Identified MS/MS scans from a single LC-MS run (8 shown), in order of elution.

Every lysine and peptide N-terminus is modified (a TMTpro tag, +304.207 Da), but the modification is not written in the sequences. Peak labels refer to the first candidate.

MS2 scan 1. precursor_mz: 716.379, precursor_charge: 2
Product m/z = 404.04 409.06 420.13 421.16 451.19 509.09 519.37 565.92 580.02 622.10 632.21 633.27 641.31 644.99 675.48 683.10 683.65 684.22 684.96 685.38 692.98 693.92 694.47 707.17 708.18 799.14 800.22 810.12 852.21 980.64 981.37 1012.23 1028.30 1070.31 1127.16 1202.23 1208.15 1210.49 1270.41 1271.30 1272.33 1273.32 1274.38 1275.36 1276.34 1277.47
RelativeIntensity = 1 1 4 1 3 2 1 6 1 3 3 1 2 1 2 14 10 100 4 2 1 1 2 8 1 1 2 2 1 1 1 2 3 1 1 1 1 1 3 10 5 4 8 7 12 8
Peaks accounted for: b2 +GF = 509.09, b3 +I = 622.10, b6 +YNE = 1028.30, p-H2O²⁺ = 707.17
Top candidate: GFIYNEQTR
P(correct): 0.90

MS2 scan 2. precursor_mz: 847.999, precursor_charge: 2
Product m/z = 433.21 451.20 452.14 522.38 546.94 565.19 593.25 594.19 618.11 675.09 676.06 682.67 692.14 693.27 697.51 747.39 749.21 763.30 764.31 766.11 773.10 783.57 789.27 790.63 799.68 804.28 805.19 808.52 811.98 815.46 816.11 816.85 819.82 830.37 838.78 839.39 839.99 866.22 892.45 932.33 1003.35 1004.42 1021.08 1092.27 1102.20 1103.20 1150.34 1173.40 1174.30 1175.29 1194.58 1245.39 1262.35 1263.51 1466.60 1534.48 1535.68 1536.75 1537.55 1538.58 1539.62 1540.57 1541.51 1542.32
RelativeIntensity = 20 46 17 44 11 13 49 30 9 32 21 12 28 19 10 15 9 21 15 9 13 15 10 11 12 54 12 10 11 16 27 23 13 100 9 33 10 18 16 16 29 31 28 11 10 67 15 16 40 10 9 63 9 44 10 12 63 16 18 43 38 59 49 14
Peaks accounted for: y1 +K = 451.20, y2 +A = 522.38, y3 +A = 593.25, y4 +V = 692.14, y5 +A = 763.30, y9 = 1262.35, b3 +QLE = 675.09, b4 +E = 804.28, b5 +Q = 932.33, b6 +A = 1003.35, b8 +VA = 1173.40, b1 or y1-H2O = 433.21, p-H2O²⁺ = 838.78, y1 M+1 = 452.14, b4 M+1 = 805.19
Top candidate: QLEEQAVAAK
P(correct): 0.99

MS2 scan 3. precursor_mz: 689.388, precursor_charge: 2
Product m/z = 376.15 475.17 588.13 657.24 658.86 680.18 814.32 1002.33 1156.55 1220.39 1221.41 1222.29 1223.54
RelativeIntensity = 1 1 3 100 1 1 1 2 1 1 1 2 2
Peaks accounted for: b2 +AV = 475.17, b3 +L = 588.13, b5 +PE = 814.32, a4 = 657.24
Top candidate: AVLPEM(+15.99)IER
P(correct): 0.90

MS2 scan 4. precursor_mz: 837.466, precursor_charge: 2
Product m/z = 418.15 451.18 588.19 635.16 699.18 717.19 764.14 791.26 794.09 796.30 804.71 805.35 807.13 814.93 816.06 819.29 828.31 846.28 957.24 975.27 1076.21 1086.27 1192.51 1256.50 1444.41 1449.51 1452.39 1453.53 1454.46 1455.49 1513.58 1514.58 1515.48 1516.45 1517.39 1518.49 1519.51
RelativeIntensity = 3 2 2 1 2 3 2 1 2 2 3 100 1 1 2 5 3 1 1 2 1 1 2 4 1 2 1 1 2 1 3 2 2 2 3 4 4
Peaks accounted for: y1 +K = 451.18, y8 = 1256.50, b1 +L = 418.15, b4 +GLE = 717.19, b6 +EE = 975.27
Top candidate: LGLEEETM(+15.99)K
P(correct): 0.90

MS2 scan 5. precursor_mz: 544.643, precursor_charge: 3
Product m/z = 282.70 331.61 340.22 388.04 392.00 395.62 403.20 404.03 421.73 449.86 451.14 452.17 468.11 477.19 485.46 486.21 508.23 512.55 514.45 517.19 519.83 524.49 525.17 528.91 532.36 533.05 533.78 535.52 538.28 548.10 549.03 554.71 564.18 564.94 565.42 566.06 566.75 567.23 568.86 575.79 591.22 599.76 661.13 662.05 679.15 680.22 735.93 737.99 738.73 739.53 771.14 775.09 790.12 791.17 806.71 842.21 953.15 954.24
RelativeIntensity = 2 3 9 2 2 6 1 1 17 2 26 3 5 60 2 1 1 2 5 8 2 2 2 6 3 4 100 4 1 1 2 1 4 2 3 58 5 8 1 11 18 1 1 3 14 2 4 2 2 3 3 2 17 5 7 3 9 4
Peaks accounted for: y1 +K = 451.14, y2 +D = 566.06, y3 +L = 679.15, y3²⁺ = 340.22, y4 +Y = 842.21, y4²⁺ = 421.73, b3 +EDL = 662.05, b4 +Q = 790.12, b4²⁺ = 395.62, b5 +Y = 953.15, b5²⁺ = 477.19, b6²⁺ +L = 533.78, b7²⁺ +D = 591.22, y1 M+1 = 452.17, y3 M+1 = 680.22, b4 M+1 = 791.17, b5 M+1 = 954.24
Top candidate: EDLQYLDK
P(correct): 0.99

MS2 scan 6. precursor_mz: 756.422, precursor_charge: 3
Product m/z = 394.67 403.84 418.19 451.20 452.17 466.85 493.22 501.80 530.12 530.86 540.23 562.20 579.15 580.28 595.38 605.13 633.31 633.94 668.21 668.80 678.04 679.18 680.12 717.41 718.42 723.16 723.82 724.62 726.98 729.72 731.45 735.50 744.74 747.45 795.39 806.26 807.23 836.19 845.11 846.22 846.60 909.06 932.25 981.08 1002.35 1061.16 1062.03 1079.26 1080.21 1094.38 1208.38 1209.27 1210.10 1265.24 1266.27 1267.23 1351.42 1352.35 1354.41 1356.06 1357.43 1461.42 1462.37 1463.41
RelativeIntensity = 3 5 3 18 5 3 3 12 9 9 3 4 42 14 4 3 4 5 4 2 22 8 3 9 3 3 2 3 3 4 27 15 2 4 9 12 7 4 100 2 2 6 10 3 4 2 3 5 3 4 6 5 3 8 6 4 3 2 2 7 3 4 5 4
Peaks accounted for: y1 +K = 451.20, y2 +Q = 579.15, y3 +V = 678.04, y4 +Q = 806.26, y6 +PV = 1002.35, y6²⁺ = 501.80, y7²⁺ +G = 530.12, y9²⁺ +M(+15.99)E = 668.21, y10²⁺ +V = 717.41, b6 = 932.25, b7 +M(+15.99) = 1079.26, b7²⁺ = 540.23, b8 +E = 1208.38, b9²⁺ +G = 633.31, b11 +PV = 1461.42, b11²⁺ = 731.45, b12²⁺ +Q = 795.39, b13²⁺ +V = 845.11, y1 M+1 = 452.17, y2 M+1 = 580.28, y3 M+1 = 679.18, y4 M+1 = 807.23, b7 M+1 = 1080.21, b8 M+1 = 1209.27
Top candidate: TALENVM(+15.99)EGPVQVQK
P(correct): 0.99

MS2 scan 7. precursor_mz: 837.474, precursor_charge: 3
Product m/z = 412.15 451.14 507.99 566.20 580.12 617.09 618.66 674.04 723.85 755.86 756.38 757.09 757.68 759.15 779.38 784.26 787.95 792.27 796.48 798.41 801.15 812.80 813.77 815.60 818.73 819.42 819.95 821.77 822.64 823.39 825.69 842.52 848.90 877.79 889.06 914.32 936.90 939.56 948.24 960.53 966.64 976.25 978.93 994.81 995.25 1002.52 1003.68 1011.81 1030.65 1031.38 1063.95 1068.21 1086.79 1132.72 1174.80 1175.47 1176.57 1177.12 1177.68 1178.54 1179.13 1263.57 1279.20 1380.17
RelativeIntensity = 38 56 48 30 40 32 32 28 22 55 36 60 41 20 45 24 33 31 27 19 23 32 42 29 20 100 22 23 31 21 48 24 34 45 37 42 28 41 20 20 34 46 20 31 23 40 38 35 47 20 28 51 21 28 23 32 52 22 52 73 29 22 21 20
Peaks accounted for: y7 = 756.38, y13²⁺ = 759.15, b3 +KQE = 994.81, b7²⁺ = 757.09, b8²⁺ +L = 813.77, b12²⁺ = 1011.81, b13²⁺ +I = 1068.21, a3 = 966.64
Top candidate: KQELEFELEGPIISNR
P(correct): 0.95

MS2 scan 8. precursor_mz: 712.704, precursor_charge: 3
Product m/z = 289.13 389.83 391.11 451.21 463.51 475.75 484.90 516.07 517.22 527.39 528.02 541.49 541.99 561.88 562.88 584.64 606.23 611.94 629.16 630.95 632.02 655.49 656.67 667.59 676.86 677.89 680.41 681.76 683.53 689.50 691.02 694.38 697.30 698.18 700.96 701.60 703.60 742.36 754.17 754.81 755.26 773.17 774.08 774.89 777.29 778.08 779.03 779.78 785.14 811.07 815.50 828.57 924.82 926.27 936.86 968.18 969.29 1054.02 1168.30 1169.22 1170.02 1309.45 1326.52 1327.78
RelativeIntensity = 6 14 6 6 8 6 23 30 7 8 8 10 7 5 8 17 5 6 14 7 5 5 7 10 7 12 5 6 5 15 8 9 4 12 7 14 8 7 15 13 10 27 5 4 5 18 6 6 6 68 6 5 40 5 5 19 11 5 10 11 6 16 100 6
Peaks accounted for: y4 = 516.07, y5 +L = 629.16, y6 +I = 742.36, y8²⁺ +PE = 484.90, y9²⁺ +N = 541.49, y10²⁺ +E = 606.23, b4 = 778.08, b7 +FEN = 1168.30, b7²⁺ = 584.64, b9²⁺ +PE = 698.18, b10²⁺ +I = 754.17, b11²⁺ +L = 811.07, b13²⁺ +NI = 924.82, b4 M+1 = 779.03
Top candidate: DPNFFENPEILNINR
P(correct): 0.99

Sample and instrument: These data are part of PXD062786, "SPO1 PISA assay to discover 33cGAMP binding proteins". Species of origin: Bacillus phage SPO1. The study asks which proteins in Bacillus phage SPO1-infected cell lysate bind the bacterial immune signal 3′3′-cGAMP, as part of discovering the anti-CBASS protein Acb4. Lysates were incubated with buffer, 3′3′-cGAMP or 3′3′-cGG, heated across a temperature gradient, and the soluble proteins were compared by TMT-multiplexed proteome integral solubility alteration (PISA) proteomics. Infected lysate plus ligand (200 µM) heated 48–58 °C; soluble fraction reduced, alkylated, precipitated, trypsin/LysC digested, TMTpro 16-plex labelled, pooled, high-pH fractionated (6); Orbitrap Eclipse with FAIMS, 180-min nanoLC, SPS-MS3 quantification. Conditions of this sample: material: phage-infected cell lysate; extract: soluble protein after heat treatment (PISA); multiplexed conditions: buffer control, 3′3′-cGAMP 200 µM, 3′3′-cGG 200 µM; heat gradient 48–58 °C. The protein sample was treated with trypsin for digestion. Acquired on Orbitrap Eclipse with CID. Expect fragment mass errors of up to 0.5 m/z.